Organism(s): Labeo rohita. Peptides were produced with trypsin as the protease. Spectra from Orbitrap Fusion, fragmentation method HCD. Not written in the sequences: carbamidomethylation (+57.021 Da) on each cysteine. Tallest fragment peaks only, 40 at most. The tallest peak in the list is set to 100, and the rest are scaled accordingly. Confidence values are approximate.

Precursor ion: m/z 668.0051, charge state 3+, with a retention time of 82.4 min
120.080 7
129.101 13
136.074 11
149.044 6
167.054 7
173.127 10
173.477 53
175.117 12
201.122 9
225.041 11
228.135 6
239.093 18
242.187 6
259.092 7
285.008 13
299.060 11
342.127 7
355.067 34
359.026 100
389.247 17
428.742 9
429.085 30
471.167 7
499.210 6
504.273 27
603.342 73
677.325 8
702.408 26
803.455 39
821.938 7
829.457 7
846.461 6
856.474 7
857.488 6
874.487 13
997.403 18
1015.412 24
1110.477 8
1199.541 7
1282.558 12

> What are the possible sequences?
1. [Gln->pyro-Glu]-QTEEEEKGTIATVVDTLR - 0.99

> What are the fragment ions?
603.34 (y5), 803.46 (y7), 504.27 (y4), 702.41 (y6), 1015.41 (b9), 997.40 (b9-H2O), 389.25 (y3), 874.49 (y8), 1282.56 (b12-H2O), 175.12 (y1), 173.13 (internal TV-CO), 201.12 (internal TV), 428.74 (y8-H2O^2+), 1110.48 (b10-H2O), 259.09 (internal EE), 1199.54 (b11), 342.13 (b3), 856.47 (y8-H2O), 471.17 (b4), 499.21 (b9-H2O^2+)

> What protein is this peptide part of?
Apolipoprotein C-II (ROHU_030832, A0A498LTY2), residues 41 to 58 (other genes whose proteins hold it: 1).